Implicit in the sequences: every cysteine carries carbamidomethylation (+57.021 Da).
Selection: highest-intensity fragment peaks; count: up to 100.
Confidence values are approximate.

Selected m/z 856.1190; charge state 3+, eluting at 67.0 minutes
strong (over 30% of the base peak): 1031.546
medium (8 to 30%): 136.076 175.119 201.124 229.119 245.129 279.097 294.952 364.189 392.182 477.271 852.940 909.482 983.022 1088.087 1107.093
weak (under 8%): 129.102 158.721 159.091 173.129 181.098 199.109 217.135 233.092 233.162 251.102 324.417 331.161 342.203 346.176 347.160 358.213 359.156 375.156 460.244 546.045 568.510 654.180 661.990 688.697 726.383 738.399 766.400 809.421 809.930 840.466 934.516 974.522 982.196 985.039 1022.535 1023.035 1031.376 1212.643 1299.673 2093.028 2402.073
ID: YDLLPFLSSTISPYYRQSLFR
Reliability: good
Mods: none
Formula: C122H180N28O33
Precursor error: +3.3 ppm
Explained intensity: 72%
Backbone bonds with an ion: 9 of 20
Source protein: Alpha-crystallin A chain (CRYAA, P02489)
Residues: 34-54
Species: Homo sapiens
Peptide ends: one end was not made by the enzyme
Annotated peaks: 136.076 immonium Y, 173.129 LS-28 internal, 175.119 y1, 201.124 LS internal, 217.135 PF-28 internal, 229.119 DL internal, 245.129 PF internal, 251.102 a2, 279.097 b2, 342.203 DLL internal, 358.213 LPF internal, 364.189 a3, 392.182 b3, 809.421 y13^2+, 852.940 y14^2+, 909.482 y15^2+, 983.022 y16^2+, 1022.535 y17-18^2+, 1023.035 b17^2+, 1031.546 y17^2+, 1088.087 y18^2+

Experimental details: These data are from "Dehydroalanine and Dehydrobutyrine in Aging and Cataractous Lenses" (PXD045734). Source organism: Homo sapiens. The sample: material: lens fiber cells; extract: urea-insoluble fraction; lens region: inner nucleus. Protease used: trypsin. Fragmentation: HCD; instrument: Q Exactive.